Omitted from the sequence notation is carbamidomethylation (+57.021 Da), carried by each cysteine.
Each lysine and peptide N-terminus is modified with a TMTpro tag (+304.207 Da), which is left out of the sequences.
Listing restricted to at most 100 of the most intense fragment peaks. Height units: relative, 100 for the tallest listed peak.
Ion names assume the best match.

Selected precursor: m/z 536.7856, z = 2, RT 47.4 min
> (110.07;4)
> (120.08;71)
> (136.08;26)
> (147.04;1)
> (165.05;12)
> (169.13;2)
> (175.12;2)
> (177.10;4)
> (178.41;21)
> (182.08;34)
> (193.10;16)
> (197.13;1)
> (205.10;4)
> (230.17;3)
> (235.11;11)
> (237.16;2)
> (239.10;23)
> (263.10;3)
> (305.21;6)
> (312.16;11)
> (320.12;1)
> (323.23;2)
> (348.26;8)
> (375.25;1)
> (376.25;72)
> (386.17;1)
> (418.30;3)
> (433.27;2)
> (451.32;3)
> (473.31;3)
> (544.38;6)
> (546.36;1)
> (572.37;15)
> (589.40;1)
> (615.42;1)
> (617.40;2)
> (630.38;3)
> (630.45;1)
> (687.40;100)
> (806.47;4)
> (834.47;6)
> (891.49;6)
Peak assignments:
182.08 → y1+ +Y
239.10 → y2+ +G
386.17 → y3+ +F
376.25 → b1+ +A
473.31 → b2+ +P
572.37 → b3+ +V
687.40 → b4+ +D
834.47 → b5+ +F
891.49 → b6+ +G
348.26 → a1+
544.38 → a3+
806.47 → a5+
169.13 → int. PV-CO
177.10 → int. FG-CO
197.13 → int. PV
205.10 → int. FG
235.11 → int. DF-CO
263.10 → int. DF
312.16 → int. PVD
320.12 → int. DFG
120.08 → immonium F
136.08 → immonium Y
305.21 → intact tag
Call: APVDFGY
Est. probability: 99%
Chemical formula: C45[13C]7H74N8[15N]2O14 | Calculated monoisotopic mass: 1071.5562 Da | Mass error: +0.5 ppm | Intensity explained: 84% | From protein: Septin-9 (SEPTIN9, Q9UHD8) | Residues: 272-278 | Observed mass: 1071.557 Da | Residues the ladder does not order: none

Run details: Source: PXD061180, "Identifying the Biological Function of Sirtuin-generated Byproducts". This sample is of Homo sapiens origin. Conditions of this sample: strain: HCT116; material: cell lysate; extract: soluble fraction after 48-58 °C heat gradient; multiplexed treatments: water control, O-acetyl-ADP-ribose, ADP-ribose, nicotinamide, NAD, AMP (1 mM each). The enzyme used for digestion was trypsin. Instrument: Orbitrap Fusion Lumos (fragmentation by HCD).